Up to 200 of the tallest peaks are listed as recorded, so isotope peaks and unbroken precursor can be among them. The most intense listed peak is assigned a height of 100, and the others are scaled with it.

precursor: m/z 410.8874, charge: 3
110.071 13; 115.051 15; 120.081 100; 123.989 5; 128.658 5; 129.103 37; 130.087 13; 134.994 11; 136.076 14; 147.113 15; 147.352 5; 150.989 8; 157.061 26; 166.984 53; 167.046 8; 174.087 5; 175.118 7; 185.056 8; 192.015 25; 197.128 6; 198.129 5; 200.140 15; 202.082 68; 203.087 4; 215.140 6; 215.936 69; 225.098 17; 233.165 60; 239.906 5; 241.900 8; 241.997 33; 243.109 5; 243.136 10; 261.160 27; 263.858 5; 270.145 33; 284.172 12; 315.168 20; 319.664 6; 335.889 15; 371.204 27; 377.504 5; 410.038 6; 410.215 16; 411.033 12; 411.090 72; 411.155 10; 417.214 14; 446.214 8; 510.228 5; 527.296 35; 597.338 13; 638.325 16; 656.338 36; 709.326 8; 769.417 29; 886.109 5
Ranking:
1. SNIFIEGVSHK, 99%
Modifications: none
Calculated monoisotopic mass: 1229.6404 Da
Precursor mass error: -0.1 ppm
Cleavages seen: 8 of 10
Protein's organism: Brachypodium distachyon
Observed mass: 1229.640 Da
Stretches of unproven order: S1-N2, G7-V8
Annotation:
110.071  H immonium
120.081  F immonium
129.103  y1-18
130.087  y1-17
147.113  y1
174.087  a2
185.056  b2-17
202.082  b2
203.087  b2 M+1
215.140  IE-28 internal
225.098  SH internal
233.165  IF-28 internal
243.136  IE internal
261.160  IF internal
284.172  y2
315.168  b3
319.664  y6-18^2
371.204  y3
527.296  y5
638.325  y6-18
656.338  y6
769.417  y7

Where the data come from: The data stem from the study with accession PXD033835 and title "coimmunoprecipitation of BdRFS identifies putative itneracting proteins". This one is from Brachypodium distachyon. Experimental condition: material: leaf; health: healthy; extract: co-immunoprecipitation eluate, in-gel trypsin digest. The protease used was trypsin. Data acquired on Q Exactive HF. Multiply charged fragments may be listed at their singly charged m/z, since the data were charge-deconvoluted.